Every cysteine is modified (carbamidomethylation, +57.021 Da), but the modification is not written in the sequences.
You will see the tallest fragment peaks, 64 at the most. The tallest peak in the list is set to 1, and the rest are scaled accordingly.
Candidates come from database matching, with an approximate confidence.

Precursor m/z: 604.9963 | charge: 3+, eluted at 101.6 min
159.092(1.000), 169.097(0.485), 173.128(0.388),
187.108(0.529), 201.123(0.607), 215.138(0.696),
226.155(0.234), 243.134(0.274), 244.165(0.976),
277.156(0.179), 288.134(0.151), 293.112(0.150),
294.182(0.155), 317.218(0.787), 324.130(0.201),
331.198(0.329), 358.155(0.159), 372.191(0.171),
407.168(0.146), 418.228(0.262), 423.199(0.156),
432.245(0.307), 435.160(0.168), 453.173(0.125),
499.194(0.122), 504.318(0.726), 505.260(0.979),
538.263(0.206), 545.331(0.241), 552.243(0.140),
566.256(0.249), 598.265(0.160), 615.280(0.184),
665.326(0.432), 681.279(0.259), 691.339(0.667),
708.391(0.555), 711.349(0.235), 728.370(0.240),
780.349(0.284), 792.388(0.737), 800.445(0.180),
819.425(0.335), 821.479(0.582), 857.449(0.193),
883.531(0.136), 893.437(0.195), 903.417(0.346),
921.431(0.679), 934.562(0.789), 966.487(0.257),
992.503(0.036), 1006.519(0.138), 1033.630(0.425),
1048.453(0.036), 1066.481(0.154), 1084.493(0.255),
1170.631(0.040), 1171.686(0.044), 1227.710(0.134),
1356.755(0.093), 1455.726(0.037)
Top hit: VDLEEGHVIIYIDGLK
Assignment confidence: about even, 50%
Alternatives: VDLEEGHVIIYLDGLK (about even, 50%)
Assignments for the first candidate: 187.108: a2, 317.218: y3, 324.130: internal EGH, 423.199: internal EGHV, 432.245: y4, 453.173: internal EEGH, 545.331: y5, 708.391: y6, 780.349: b7, 821.479: y7, 857.449: y15^2+, 934.562: y8, 992.503: b9, 1033.630: y9, 1227.710: y11, 1356.755: y12
Apparently also in the isolation window: VTGWGNLYETWSSSPK/3 at m/z 604.62, with 201.123: b2, 244.165: y2, 331.198: y3, 418.228: y4, 505.260: y5, 691.339: y6, 728.370: b7, 792.388: y7, 921.431: y8, 1084.493: y9

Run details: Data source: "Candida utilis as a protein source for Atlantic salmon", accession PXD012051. The sample material stems from Salmo salar. Atlantic salmon were fed a fishmeal control diet or diets with soybean meal and/or Candida utilis yeast to study distal intestine responses and plasma proteome changes. Plasma from four fish per diet (fishmeal, soybean meal, soybean meal plus 200 g/kg C. utilis, fishmeal plus 200 g/kg C. utilis) was sampled after 30 days of feeding and analysed by label-free proteomics. Experimental condition: material: blood plasma. Protease: trypsin. Data acquired on Q Exactive.